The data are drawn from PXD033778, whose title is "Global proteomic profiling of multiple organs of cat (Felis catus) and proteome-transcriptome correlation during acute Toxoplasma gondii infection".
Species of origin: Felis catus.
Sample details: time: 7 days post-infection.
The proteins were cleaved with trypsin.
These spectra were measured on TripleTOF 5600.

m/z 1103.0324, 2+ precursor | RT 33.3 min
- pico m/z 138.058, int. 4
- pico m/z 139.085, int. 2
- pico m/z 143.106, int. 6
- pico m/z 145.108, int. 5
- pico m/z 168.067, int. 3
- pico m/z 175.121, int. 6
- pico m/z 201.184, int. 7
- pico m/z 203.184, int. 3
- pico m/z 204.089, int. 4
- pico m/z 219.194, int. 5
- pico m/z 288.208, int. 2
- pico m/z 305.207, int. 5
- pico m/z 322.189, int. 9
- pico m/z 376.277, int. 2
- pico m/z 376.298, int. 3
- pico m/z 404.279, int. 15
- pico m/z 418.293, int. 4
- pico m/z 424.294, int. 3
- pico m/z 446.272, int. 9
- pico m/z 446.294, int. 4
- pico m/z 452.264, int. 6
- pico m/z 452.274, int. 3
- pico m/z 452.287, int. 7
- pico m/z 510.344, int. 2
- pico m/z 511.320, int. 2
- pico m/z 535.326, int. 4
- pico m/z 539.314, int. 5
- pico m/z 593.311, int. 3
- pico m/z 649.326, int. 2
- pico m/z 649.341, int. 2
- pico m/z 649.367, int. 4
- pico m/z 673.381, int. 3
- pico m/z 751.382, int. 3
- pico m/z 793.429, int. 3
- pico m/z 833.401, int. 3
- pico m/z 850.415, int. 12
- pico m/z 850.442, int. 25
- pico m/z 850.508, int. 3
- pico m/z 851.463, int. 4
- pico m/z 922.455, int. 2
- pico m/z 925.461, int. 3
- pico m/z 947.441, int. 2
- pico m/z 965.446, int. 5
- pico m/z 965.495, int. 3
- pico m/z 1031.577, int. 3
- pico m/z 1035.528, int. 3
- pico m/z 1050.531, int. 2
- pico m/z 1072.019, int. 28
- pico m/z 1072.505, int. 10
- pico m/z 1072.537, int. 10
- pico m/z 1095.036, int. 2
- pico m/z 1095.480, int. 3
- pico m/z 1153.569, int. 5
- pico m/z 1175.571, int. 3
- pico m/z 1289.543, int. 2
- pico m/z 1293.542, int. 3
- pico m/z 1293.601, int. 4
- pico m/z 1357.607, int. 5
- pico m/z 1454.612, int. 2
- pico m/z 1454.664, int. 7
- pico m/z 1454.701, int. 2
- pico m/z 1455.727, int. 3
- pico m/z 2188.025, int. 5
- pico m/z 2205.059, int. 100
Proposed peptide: (itraq8)-FSPDGELYASGSEDGTLR
Reliability: 0.90
Modified residues: an iTRAQ 8-plex tag on the N-terminus
Calculated monoisotopic mass: 2204.0540 Da
Error: -1.7 ppm
Bond coverage: 7 of 17
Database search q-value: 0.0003
Protein: Serine-threonine kinase receptor-associated protein (STRAP, A0ABI7Z2K7)
Protein positions: 273-290
Order not shown by the fragments: P3-D4, G5-L7, Y8-D14, G15-T16
Fragment matches:
p: 2205.059
y4: 446.272
y14: 1454.664
b1: 452.287
y1: 175.121
b2: 539.314
b4: 751.382
a1: 424.294
b7: 1050.531
a2: 511.320
y2: 288.208